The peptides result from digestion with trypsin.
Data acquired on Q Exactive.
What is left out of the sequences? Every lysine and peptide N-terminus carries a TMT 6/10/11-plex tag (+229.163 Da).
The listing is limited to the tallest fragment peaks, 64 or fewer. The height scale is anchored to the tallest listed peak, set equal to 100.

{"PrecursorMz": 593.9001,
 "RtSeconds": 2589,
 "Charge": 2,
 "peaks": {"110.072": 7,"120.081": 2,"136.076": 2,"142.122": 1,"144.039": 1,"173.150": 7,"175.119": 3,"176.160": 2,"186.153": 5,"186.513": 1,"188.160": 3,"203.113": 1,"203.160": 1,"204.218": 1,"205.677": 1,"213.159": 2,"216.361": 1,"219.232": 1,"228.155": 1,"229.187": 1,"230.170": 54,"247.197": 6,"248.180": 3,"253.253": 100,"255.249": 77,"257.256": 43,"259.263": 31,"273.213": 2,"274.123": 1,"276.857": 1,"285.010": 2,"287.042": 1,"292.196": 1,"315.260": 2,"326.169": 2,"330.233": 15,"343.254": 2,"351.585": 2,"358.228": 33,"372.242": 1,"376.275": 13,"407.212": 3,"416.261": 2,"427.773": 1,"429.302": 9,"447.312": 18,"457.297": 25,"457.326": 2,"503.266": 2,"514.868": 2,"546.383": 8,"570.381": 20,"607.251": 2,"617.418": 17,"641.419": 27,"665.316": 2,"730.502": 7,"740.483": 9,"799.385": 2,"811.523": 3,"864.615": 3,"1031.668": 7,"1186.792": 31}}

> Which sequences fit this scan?
1) QVIAVAK, 99%

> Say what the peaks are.
y1 376.28
y2 447.31
y3 546.38
y4 617.42
y5 730.50
b1 358.23
b2 457.30
b3 570.38
b4 641.42
b5 740.48
b6 811.52
a1 330.23
a2 429.30
parent 1186.79
tag ion 230.17

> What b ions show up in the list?
b1, b2, b3, b4, b5 and b6.